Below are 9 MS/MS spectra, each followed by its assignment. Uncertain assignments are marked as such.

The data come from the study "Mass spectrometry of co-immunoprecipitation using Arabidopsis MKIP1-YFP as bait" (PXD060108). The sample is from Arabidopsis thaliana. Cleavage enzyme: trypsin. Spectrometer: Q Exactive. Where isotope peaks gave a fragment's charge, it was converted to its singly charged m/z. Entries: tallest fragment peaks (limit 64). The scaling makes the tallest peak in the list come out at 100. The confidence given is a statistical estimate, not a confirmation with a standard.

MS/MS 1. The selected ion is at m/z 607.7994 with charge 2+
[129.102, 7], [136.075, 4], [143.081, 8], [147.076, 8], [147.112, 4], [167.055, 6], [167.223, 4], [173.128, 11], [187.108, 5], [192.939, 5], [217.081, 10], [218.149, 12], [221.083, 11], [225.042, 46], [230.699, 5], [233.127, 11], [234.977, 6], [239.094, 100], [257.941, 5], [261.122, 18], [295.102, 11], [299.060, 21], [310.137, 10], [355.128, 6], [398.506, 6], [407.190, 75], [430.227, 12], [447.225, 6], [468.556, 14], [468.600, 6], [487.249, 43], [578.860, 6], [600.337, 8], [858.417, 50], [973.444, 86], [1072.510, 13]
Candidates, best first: {"AAVDEELGPDAK": "99%"}
Modifications: none; Calculated mass: 1213.5826 Da
Explained peaks:
[129.102, 7] (y1-H2O), [136.075, 4] (?), [143.081, 8] (b2), [147.076, 8] (?), [147.112, 4] (y1), [167.055, 6] (?), [167.223, 4] (?), [173.128, 11] (?), [187.108, 5] (?), [192.939, 5] (?), [217.081, 10] (?), [218.149, 12] (y2), [221.083, 11] (?), [225.042, 46] (?), [230.699, 5] (?), [233.127, 11] (?), [234.977, 6] (?), [239.094, 100] (?), [257.941, 5] (?), [261.122, 18] (?), [295.102, 11] (?), [299.060, 21] (?), [310.137, 10] (?), [355.128, 6] (?), [398.506, 6] (?), [407.190, 75] (?), [430.227, 12] (y4), [447.225, 6] (?), [468.556, 14] (?), [468.600, 6] (?), [487.249, 43] (y5), [578.860, 6] (?), [600.337, 8] (y6), [858.417, 50] (y8), [973.444, 86] (y9), [1072.510, 13] (y10)

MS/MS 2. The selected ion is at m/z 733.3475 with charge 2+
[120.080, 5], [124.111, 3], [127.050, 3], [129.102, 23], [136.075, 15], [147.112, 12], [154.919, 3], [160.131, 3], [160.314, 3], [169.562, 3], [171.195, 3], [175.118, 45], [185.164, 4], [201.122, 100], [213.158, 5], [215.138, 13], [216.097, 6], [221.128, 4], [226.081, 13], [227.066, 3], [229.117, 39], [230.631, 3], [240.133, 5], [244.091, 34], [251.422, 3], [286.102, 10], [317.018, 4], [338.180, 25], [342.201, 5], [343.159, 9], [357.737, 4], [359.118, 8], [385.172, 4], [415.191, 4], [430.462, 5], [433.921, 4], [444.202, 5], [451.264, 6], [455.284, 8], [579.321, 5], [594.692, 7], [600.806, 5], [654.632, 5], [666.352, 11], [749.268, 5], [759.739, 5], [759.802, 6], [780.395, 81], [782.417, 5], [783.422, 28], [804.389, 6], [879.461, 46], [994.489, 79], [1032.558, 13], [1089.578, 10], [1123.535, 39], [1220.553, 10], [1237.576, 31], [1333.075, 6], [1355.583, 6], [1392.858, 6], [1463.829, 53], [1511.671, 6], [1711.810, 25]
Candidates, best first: {"DLNEDVNSQIYR": "99%"}
Modifications: none; Calculated mass: 1464.6845 Da
Explained peaks:
[120.080, 5] (?), [124.111, 3] (?), [127.050, 3] (?), [129.102, 23] (?), [136.075, 15] (imm. Y), [147.112, 12] (?), [154.919, 3] (?), [160.131, 3] (?), [160.314, 3] (?), [169.562, 3] (?), [171.195, 3] (?), [175.118, 45] (y1), [185.164, 4] (?), [201.122, 100] (a2), [213.158, 5] (?), [215.138, 13] (?), [216.097, 6] (SQ internal), [221.128, 4] (?), [226.081, 13] (NE-H2O internal), [227.066, 3] (?), [229.117, 39] (b2), [230.631, 3] (?), [240.133, 5] (?), [244.091, 34] (NE internal), [251.422, 3] (?), [286.102, 10] (?), [317.018, 4] (?), [338.180, 25] (y2), [342.201, 5] (?), [343.159, 9] (b3), [357.737, 4] (?), [359.118, 8] (NED internal), [385.172, 4] (?), [415.191, 4] (?), [430.462, 5] (?), [433.921, 4] (?), [444.202, 5] (?), [451.264, 6] (y3), [455.284, 8] (?), [579.321, 5] (y4), [594.692, 7] (?), [600.806, 5] (?), [654.632, 5] (?), [666.352, 11] (y5), [749.268, 5] (?), [759.739, 5] (?), [759.802, 6] (?), [780.395, 81] (y6), [782.417, 5] (?), [783.422, 28] (?), [804.389, 6] (?), [879.461, 46] (y7), [994.489, 79] (y8), [1032.558, 13] (?), [1089.578, 10] (?), [1123.535, 39] (y9), [1220.553, 10] (y10-NH3), [1237.576, 31] (y10), [1333.075, 6] (?), [1355.583, 6] (?), [1392.858, 6] (?), [1463.829, 53] (?), [1511.671, 6] (?), [1711.810, 25] (?)

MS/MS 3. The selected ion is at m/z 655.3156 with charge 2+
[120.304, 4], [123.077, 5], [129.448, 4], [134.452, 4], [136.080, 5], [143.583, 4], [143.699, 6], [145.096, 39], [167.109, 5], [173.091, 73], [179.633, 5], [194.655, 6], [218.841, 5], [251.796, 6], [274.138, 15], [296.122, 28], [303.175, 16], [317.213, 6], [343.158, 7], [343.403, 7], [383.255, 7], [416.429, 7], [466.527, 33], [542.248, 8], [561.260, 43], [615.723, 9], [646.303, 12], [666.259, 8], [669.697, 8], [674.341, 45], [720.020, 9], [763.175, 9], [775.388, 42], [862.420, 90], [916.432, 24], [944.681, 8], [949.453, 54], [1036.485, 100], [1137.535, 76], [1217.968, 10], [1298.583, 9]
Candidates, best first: {"TATVGEVM[+15.9949]AMQR": "55%", "TATVGEVMAM[+15.9949]QR": "35%"}
These differ only in where the modification sits.
Explained peaks for the first candidate:
[120.304, 4] (?), [123.077, 5] (?), [129.448, 4] (?), [134.452, 4] (?), [136.080, 5] (?), [143.583, 4] (?), [143.699, 6] (?), [145.096, 39] (a2), [167.109, 5] (?), [173.091, 73] (b2), [179.633, 5] (?), [194.655, 6] (?), [218.841, 5] (?), [251.796, 6] (?), [274.138, 15] (b3), [296.122, 28] (?), [303.175, 16] (y2), [317.213, 6] (?), [343.158, 7] (?), [343.403, 7] (?), [383.255, 7] (?), [416.429, 7] (?), [466.527, 33] (?), [542.248, 8] (?), [561.260, 43] (?), [615.723, 9] (?), [646.303, 12] (p-H2O^2), [666.259, 8] (?), [669.697, 8] (?), [674.341, 45] (?), [720.020, 9] (?), [763.175, 9] (?), [775.388, 42] (?), [862.420, 90] (?), [916.432, 24] (?), [944.681, 8] (?), [949.453, 54] (?), [1036.485, 100] (y9), [1137.535, 76] (y10), [1217.968, 10] (?), [1298.583, 9] (?)

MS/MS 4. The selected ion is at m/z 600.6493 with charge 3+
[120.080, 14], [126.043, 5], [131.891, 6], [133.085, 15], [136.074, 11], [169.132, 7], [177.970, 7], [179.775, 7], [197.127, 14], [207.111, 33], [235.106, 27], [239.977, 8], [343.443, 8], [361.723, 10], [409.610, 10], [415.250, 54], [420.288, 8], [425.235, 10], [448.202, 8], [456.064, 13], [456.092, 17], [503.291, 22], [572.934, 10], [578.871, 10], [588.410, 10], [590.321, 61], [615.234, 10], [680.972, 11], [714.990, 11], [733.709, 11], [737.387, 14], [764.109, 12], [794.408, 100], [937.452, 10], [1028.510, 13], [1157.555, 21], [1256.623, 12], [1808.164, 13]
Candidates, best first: {"AYLPVVESFGFSSQLR": "99%"}
Modifications: none; Calculated mass: 1798.9254 Da; Protein's organism: Arabidopsis thaliana
Explained peaks:
[120.080, 14] (imm. F), [126.043, 5] (?), [131.891, 6] (?), [133.085, 15] (?), [136.074, 11] (imm. Y), [169.132, 7] (PV-CO internal), [177.970, 7] (?), [179.775, 7] (?), [197.127, 14] (PV internal), [207.111, 33] (a2), [235.106, 27] (b2), [239.977, 8] (?), [343.443, 8] (?), [361.723, 10] (?), [409.610, 10] (?), [415.250, 54] (?), [420.288, 8] (?), [425.235, 10] (PVVE internal), [448.202, 8] (?), [456.064, 13] (?), [456.092, 17] (?), [503.291, 22] (y4), [572.934, 10] (?), [578.871, 10] (?), [588.410, 10] (?), [590.321, 61] (y5), [615.234, 10] (?), [680.972, 11] (?), [714.990, 11] (?), [733.709, 11] (?), [737.387, 14] (y6), [764.109, 12] (?), [794.408, 100] (y7), [937.452, 10] (?), [1028.510, 13] (y9), [1157.555, 21] (y10), [1256.623, 12] (y11), [1808.164, 13] (?)

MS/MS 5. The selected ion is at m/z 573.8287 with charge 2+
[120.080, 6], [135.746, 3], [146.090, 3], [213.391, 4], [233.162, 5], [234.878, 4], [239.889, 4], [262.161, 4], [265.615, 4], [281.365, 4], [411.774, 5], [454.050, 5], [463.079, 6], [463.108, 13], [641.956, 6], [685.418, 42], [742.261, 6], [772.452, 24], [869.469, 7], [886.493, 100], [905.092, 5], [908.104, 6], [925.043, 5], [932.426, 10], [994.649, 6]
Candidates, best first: {"FLNSPQLSLK": "90%"}
Modifications: none; Calculated mass: 1145.6445 Da
Explained peaks:
[120.080, 6] (imm. F), [135.746, 3] (?), [146.090, 3] (?), [213.391, 4] (?), [233.162, 5] (a2), [234.878, 4] (?), [239.889, 4] (?), [262.161, 4] (?), [265.615, 4] (?), [281.365, 4] (?), [411.774, 5] (?), [454.050, 5] (?), [463.079, 6] (?), [463.108, 13] (?), [641.956, 6] (?), [685.418, 42] (y6), [742.261, 6] (?), [772.452, 24] (y7), [869.469, 7] (y8-NH3), [886.493, 100] (y8), [905.092, 5] (?), [908.104, 6] (?), [925.043, 5] (?), [932.426, 10] (?), [994.649, 6] (?)

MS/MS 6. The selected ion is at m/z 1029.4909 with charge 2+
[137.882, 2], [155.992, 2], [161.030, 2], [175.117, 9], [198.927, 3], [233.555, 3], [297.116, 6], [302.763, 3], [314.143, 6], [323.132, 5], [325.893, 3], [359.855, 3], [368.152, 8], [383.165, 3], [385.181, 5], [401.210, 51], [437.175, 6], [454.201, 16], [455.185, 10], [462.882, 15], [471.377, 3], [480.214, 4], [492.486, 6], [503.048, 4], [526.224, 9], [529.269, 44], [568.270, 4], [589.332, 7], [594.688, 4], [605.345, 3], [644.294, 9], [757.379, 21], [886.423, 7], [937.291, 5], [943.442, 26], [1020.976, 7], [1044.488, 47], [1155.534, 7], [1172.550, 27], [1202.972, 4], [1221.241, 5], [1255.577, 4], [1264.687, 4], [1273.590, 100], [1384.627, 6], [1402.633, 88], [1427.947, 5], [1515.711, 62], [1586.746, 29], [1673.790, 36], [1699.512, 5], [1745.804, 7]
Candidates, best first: {"AANGASALETQTGELDQPER": "99%"}
Modifications: none; Calculated mass: 2056.9661 Da
Explained peaks:
[137.882, 2] (?), [155.992, 2] (?), [161.030, 2] (?), [175.117, 9] (y1), [198.927, 3] (?), [233.555, 3] (?), [297.116, 6] (b4-NH3), [302.763, 3] (?), [314.143, 6] (b4), [323.132, 5] (?), [325.893, 3] (?), [359.855, 3] (?), [368.152, 8] (b5-NH3), [383.165, 3] (?), [385.181, 5] (b5), [401.210, 51] (y3), [437.175, 6] (?), [454.201, 16] (b6-H2O), [455.185, 10] (b6-NH3), [462.882, 15] (?), [471.377, 3] (?), [480.214, 4] (?), [492.486, 6] (?), [503.048, 4] (?), [526.224, 9] (b7-NH3), [529.269, 44] (y4), [568.270, 4] (?), [589.332, 7] (?), [594.688, 4] (?), [605.345, 3] (?), [644.294, 9] (y5), [757.379, 21] (y6), [886.423, 7] (b10), [937.291, 5] (?), [943.442, 26] (y8), [1020.976, 7] (p-NH3^2), [1044.488, 47] (y9), [1155.534, 7] (?), [1172.550, 27] (b13), [1202.972, 4] (?), [1221.241, 5] (?), [1255.577, 4] (y11-H2O), [1264.687, 4] (?), [1273.590, 100] (y11), [1384.627, 6] (y12-H2O), [1402.633, 88] (y12), [1427.947, 5] (?), [1515.711, 62] (y13), [1586.746, 29] (y14), [1673.790, 36] (y15), [1699.512, 5] (?), [1745.804, 7] (?)

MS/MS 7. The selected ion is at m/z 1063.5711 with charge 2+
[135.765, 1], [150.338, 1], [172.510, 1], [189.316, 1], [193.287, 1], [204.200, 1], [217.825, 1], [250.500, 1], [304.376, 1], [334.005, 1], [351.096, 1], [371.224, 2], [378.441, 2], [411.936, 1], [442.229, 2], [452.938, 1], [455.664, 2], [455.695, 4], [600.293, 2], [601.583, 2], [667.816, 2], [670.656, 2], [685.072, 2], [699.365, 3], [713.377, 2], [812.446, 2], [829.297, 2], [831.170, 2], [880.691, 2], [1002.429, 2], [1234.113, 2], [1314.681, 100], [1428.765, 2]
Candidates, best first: {"VVGGDISAIPGLSEAIEETIR": "60%"}
Explained peaks:
[135.765, 1] (?), [150.338, 1] (?), [172.510, 1] (?), [189.316, 1] (?), [193.287, 1] (?), [204.200, 1] (?), [217.825, 1] (?), [250.500, 1] (?), [304.376, 1] (?), [334.005, 1] (?), [351.096, 1] (?), [371.224, 2] (?), [378.441, 2] (?), [411.936, 1] (?), [442.229, 2] (?), [452.938, 1] (?), [455.664, 2] (?), [455.695, 4] (?), [600.293, 2] (?), [601.583, 2] (?), [667.816, 2] (?), [670.656, 2] (?), [685.072, 2] (?), [699.365, 3] (b8), [713.377, 2] (?), [812.446, 2] (b9), [829.297, 2] (?), [831.170, 2] (?), [880.691, 2] (?), [1002.429, 2] (?), [1234.113, 2] (?), [1314.681, 100] (y12), [1428.765, 2] (?)

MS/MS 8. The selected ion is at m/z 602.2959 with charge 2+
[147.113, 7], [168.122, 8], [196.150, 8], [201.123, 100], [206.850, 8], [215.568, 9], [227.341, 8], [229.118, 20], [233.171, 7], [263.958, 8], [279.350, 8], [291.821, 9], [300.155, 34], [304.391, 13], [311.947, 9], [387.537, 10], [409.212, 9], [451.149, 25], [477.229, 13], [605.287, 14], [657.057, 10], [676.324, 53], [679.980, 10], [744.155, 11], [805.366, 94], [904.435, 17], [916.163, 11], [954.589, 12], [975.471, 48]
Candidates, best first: {"DIAVEAQNESK": "99%"}
Modifications: none; Calculated mass: 1202.5779 Da
Explained peaks:
[147.113, 7] (y1), [168.122, 8] (?), [196.150, 8] (?), [201.123, 100] (a2), [206.850, 8] (?), [215.568, 9] (?), [227.341, 8] (?), [229.118, 20] (b2), [233.171, 7] (?), [263.958, 8] (?), [279.350, 8] (?), [291.821, 9] (?), [300.155, 34] (b3), [304.391, 13] (?), [311.947, 9] (?), [387.537, 10] (?), [409.212, 9] (?), [451.149, 25] (?), [477.229, 13] (y4), [605.287, 14] (y5), [657.057, 10] (?), [676.324, 53] (y6), [679.980, 10] (?), [744.155, 11] (?), [805.366, 94] (y7), [904.435, 17] (y8), [916.163, 11] (?), [954.589, 12] (?), [975.471, 48] (y9)

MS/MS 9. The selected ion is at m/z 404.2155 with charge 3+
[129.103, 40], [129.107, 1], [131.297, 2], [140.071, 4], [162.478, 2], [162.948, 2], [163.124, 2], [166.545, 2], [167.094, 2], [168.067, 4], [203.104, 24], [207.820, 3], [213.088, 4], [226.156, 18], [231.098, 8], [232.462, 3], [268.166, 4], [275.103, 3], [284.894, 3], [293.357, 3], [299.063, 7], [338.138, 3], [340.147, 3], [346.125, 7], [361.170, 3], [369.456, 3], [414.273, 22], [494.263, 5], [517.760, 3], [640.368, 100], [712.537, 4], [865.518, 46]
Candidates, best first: {"TEDPKPEPAVK": "90%"}
Modifications: none; Calculated mass: 1209.6241 Da
Explained peaks:
[129.103, 40] (y1-H2O), [129.107, 1] (?), [131.297, 2] (?), [140.071, 4] (?), [162.478, 2] (?), [162.948, 2] (?), [163.124, 2] (?), [166.545, 2] (?), [167.094, 2] (?), [168.067, 4] (?), [203.104, 24] (a2), [207.820, 3] (?), [213.088, 4] (b2-H2O), [226.156, 18] (PK internal), [231.098, 8] (b2), [232.462, 3] (?), [268.166, 4] (PAV internal), [275.103, 3] (?), [284.894, 3] (?), [293.357, 3] (?), [299.063, 7] (?), [338.138, 3] (?), [340.147, 3] (?), [346.125, 7] (b3), [361.170, 3] (?), [369.456, 3] (?), [414.273, 22] (y4), [494.263, 5] (PEPAV internal), [517.760, 3] (?), [640.368, 100] (y6), [712.537, 4] (?), [865.518, 46] (y8)